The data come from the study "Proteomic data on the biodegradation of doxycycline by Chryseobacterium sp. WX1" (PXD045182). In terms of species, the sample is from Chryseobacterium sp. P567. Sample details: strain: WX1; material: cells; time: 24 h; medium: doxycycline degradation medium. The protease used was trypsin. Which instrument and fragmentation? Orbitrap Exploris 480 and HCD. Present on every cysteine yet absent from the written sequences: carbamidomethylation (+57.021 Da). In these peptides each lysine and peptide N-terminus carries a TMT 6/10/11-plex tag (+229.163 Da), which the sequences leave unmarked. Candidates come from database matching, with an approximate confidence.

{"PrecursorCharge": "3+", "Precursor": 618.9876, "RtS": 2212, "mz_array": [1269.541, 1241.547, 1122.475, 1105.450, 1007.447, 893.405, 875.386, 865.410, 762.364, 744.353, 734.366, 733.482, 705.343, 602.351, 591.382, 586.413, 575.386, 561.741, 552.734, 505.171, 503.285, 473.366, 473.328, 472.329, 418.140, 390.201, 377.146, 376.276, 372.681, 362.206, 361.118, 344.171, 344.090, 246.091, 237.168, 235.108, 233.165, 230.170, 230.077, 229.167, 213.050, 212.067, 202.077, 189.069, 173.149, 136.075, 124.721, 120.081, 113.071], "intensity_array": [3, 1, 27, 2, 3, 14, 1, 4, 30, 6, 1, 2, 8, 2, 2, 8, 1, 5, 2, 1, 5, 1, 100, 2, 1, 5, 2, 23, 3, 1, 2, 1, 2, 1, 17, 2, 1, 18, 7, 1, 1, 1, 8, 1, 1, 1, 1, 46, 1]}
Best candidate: CLDSGMNDFLPK
Reliability: near certain, 99%
Mods: only the fixed ones | Elemental formula: C75[13C]8H133N17[15N]2O24S2 | Monoisotopic mass: 1853.9421 Da | Error: -0.6 ppm | Explained intensity: 88% | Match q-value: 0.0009 | From protein: histidine kinase (EU348_08015, A0A411DLB2) | Protein positions: 1152-1163 | Measured neutral mass: 1853.941 Da
Assigned peaks: 120.081 = F immonium | 189.069 = int. GM | 230.077 = int. ND | 230.170 = cleaved tag | 237.168 = y2 2+ | 246.091 = int. MN | 361.118 = int. MND | 362.206 = a1 | 376.276 = y1 | 377.146 = int. NDF | 390.201 = b1 | 418.140 = int. GMND | 473.328 = y2 | 503.285 = b2 | 586.413 = y3 | 705.343 = b4 | 733.482 = y4 | 734.366 = a5 | 744.353 = b5-H2O | 762.364 = b5 | 865.410 = a6 | 893.405 = b6 | 1007.447 = b7 | 1105.450 = b8-NH3 | 1122.475 = b8 | 1241.547 = a9 | 1269.541 = b9